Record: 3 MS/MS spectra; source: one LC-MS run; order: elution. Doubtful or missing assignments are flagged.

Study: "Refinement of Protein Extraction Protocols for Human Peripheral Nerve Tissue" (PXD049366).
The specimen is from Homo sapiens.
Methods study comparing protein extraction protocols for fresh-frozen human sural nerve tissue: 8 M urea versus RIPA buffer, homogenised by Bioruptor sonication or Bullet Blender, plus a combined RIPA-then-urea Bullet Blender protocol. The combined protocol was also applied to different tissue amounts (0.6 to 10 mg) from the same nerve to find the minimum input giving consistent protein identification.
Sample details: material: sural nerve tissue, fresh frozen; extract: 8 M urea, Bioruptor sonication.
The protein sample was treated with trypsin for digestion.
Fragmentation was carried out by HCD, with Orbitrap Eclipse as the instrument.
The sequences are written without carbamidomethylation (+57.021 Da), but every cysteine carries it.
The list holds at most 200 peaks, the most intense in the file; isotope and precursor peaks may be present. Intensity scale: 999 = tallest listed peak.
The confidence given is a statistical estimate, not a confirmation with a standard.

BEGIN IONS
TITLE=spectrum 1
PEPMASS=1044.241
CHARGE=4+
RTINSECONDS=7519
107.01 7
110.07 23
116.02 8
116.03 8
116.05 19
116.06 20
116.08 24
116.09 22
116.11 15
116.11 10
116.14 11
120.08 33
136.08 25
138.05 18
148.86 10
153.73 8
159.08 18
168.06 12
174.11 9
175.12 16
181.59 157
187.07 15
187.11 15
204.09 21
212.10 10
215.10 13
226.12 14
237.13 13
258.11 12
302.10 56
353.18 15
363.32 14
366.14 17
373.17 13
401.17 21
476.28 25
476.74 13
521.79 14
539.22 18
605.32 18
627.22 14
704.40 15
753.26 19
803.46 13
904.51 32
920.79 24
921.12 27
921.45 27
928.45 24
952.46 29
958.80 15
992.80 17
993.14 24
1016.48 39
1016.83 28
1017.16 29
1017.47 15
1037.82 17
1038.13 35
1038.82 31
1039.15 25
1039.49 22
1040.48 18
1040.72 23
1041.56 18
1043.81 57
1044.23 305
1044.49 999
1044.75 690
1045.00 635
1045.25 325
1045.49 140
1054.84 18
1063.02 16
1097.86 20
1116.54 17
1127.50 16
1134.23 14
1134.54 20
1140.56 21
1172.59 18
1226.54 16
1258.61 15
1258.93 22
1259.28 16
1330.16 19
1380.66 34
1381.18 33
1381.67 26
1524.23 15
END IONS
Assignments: [(175.12, "y1"), (476.28, "y4"), (605.32, "y5"), (704.40, "y6"), (803.46, "y7"), (904.51, "y8"), (1041.56, "y9"), (1172.59, "y10"), (1380.66, "y24++"), (920.79, "y24+++"), (992.80, "y26+++"), (1524.23, "y27++"), (1016.48, "y27+++"), (1258.61, "y33+++"), (187.07, "b2"), (302.10, "b3"), (401.17, "b4"), (1127.50, "b10"), (627.22, "b6-NH3"), (159.08, "a2"), (373.17, "a4"), (110.07, "immonium H"), (120.08, "immonium F"), (136.08, "immonium Y"), (921.12, "y24+++ iso1"), (921.45, "y24+++ iso2"), (993.14, "y26+++ iso1")]
Peptide candidates:
1. N[Deamidated]ADVNELQEIASEPDSTHVYNVAEFDLMHTVVESLTR 85%
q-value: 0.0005
Neutral mass: 4172.935 Da

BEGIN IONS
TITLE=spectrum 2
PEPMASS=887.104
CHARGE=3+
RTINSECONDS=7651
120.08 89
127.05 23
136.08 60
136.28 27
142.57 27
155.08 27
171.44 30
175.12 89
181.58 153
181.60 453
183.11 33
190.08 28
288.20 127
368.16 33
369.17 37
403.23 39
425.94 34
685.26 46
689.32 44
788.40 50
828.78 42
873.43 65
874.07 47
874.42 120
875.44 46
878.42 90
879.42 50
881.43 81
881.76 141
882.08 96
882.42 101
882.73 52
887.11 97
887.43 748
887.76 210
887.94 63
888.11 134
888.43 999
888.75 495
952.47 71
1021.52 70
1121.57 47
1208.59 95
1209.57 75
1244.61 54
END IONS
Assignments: [(175.12, "y1"), (288.20, "y2"), (403.23, "y3"), (873.43, "y7"), (1121.57, "y9"), (1208.59, "y10"), (689.32, "b7"), (788.40, "b8"), (881.43, "p-NH3+++"), (120.08, "immonium F"), (136.08, "immonium Y"), (881.76, "p-NH3+++ iso1")]
Peptide candidates:
1. N[Deamidated]GQGFALVYSITAQSTFNDLQDLR 80%
2. NGQ[Deamidated]GFALVYSITAQSTFNDLQDLR 5%
The site of the modification is ambiguous.
Neutral mass: 2658.290 Da

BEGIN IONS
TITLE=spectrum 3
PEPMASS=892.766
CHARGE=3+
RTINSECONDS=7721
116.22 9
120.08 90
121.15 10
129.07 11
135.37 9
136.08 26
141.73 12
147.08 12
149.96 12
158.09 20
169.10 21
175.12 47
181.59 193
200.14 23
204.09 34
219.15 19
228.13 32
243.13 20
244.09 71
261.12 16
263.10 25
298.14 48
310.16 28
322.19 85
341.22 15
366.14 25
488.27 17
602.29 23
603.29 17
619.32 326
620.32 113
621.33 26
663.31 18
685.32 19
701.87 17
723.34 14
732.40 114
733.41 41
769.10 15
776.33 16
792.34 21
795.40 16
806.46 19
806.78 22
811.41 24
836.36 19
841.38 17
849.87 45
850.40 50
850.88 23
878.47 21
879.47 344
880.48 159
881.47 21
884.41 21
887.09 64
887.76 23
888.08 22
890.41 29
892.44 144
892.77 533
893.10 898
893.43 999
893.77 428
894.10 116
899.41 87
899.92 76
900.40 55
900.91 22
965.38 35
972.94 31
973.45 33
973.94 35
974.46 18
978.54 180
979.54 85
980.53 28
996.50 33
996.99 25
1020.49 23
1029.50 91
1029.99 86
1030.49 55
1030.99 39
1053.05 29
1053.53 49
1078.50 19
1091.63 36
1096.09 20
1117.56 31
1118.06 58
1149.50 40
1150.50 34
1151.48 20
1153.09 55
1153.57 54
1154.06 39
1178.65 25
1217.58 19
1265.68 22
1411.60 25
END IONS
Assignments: [(175.12, "y1"), (322.19, "y2"), (619.32, "y5"), (310.16, "y5++"), (732.40, "y6"), (879.47, "y7"), (978.54, "y8"), (1091.63, "y9"), (1178.65, "y10"), (1265.68, "y11"), (996.50, "y17++"), (1053.05, "y18++"), (1117.56, "y19++"), (129.07, "b2"), (244.09, "b3"), (685.32, "b7"), (965.38, "b9"), (1149.50, "b11"), (1411.60, "b13"), (158.09, "y1-NH3"), (602.29, "y5-NH3"), (887.09, "p-NH3+++"), (892.77, "p+++"), (169.10, "int PA"), (243.13, "int EL"), (263.10, "int FD"), (298.14, "int PAE"), (120.08, "immonium F"), (603.29, "y5-NH3 iso1"), (620.32, "y5 iso1"), (621.33, "y5 iso2"), (733.41, "y6 iso1"), (880.48, "y7 iso1"), (893.10, "p+++ iso1"), (893.43, "p+++ iso2"), (893.77, "p+++ iso3"), (979.54, "y8 iso1"), (980.53, "y8 iso2"), (1118.06, "y19++ iso1"), (1150.50, "b11 iso1")]
Peptide candidates:
1. GADQAELEEIAFDSSLVFIPAEFR with a sodium ion in place of a proton (+21.982 Da) (unlocalised) 90%
Neutral mass: 2675.276 Da